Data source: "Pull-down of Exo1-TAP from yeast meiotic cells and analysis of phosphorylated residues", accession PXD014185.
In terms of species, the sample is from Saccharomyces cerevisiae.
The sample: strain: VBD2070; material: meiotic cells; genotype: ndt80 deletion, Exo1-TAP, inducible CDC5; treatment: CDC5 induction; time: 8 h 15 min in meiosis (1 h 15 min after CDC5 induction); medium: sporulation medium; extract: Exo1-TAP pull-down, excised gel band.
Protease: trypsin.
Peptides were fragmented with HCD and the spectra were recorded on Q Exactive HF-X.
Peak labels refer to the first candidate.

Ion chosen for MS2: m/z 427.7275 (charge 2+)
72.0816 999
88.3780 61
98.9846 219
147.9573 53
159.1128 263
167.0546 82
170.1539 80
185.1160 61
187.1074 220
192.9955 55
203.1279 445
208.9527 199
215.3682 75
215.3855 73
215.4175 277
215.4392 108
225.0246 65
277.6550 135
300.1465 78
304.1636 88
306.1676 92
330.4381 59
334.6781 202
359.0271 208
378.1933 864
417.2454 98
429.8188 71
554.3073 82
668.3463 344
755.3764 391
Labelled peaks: 72.0816 immonium V, 159.1128 a2, 187.1074 b2, 277.6550 y4(2+), 304.1636 y2, 306.1676 y5(2+), 334.6781 y6(2+), 378.1933 y7(2+), 417.2454 y3, 554.3073 y4, 668.3463 y6, 755.3764 y7
Best hit: VSGGHLER (0.99)
Mods: none | Explained intensity: 62% | Backbone bonds with an ion: 6 of 7 | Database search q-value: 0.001 | Protein: Replication factor C subunit 1 (RFC1, P38630) | Location: 280-287 | Organism: Saccharomyces cerevisiae | Order not fixed by the main ion series: E7-R8